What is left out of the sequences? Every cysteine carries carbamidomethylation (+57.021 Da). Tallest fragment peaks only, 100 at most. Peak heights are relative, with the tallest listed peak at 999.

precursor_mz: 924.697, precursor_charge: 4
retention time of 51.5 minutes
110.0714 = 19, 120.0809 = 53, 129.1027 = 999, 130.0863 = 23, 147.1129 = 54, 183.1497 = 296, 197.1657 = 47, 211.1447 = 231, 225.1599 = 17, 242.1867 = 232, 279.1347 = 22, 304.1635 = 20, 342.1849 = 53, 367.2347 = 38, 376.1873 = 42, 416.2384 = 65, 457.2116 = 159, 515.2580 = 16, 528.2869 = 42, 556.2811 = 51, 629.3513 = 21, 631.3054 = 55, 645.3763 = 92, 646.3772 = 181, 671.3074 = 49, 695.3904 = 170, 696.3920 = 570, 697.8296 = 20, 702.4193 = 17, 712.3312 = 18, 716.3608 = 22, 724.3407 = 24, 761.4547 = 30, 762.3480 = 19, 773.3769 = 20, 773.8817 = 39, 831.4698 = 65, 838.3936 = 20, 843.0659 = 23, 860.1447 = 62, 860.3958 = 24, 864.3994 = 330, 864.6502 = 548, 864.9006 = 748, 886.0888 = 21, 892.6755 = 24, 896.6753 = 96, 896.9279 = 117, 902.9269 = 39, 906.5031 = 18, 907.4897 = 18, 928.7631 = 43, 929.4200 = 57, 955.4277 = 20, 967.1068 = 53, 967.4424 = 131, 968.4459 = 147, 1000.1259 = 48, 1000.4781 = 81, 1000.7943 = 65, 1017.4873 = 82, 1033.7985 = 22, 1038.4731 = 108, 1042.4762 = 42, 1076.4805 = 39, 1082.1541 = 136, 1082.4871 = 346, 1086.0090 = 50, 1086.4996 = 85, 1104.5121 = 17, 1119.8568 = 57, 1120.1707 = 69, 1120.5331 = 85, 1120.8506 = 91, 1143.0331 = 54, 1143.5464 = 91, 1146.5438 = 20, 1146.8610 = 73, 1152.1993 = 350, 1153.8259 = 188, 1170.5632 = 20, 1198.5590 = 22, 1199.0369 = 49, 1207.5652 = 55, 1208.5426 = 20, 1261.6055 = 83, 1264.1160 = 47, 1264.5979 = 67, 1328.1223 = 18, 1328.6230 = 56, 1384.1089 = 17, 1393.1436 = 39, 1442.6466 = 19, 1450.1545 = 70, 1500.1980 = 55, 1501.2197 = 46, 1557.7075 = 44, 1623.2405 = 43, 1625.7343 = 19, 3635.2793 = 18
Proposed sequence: LKPLMDVDEEIQNHVMEENGIGEEDERTQGIK [99%]
PTMs: none
Molecular formula: C154H251N43O58S2
Calculated monoisotopic mass: 3694.7455 Da
Share of listed intensity explained: 52%
Bonds covered: 18 of 31
From protein: Proteasome activator complex subunit 4 (PSME4, Q14997)
Position in protein: 1541-1572
Species: Homo sapiens
Residues the ladder does not order: L1-K2, I11-Q12, V15-E18, G20-I21, G22-D25, R27-I31
Peaks accounted for: 147.1129 (y1) | 702.4193 (y6) | 831.4698 (y7) | 416.2384 (y7 2+) | 1261.6055 (y11) | 631.3054 (y11 2+) | 716.3608 (y13 2+) | 773.3769 (y14 2+) | 1017.4873 (y18 2+) | 1086.0090 (y19 2+) | 724.3407 (y19 3+) | 1143.0331 (y20 2+) | 762.3480 (y20 3+) | 1328.1223 (y23 2+) | 928.7631 (y24 3+) | 1450.1545 (y25 2+) | 967.1068 (y25 3+) | 1000.1259 (y26 3+) | 1038.4731 (y27 3+) | 1082.1541 (y28 3+) | 1119.8568 (y29 3+) | 1152.1993 (y30 3+) | 864.3994 (y30 4+) | 242.1867 (b2) | 1170.5632 (b10) | 129.1027 (y1-H2O) | 130.0863 (y1-NH3) | 225.1599 (b2-NH3) | 110.0714 (imm H) | 864.6502 (y30 4+ isotope) | 864.9006 (y30 4+ 2nd isotope) | 967.4424 (y25 3+ isotope) | 1082.4871 (y28 3+ isotope)

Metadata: Derived from Homo sapiens. Protease: trypsin. Dissociation method: HCD.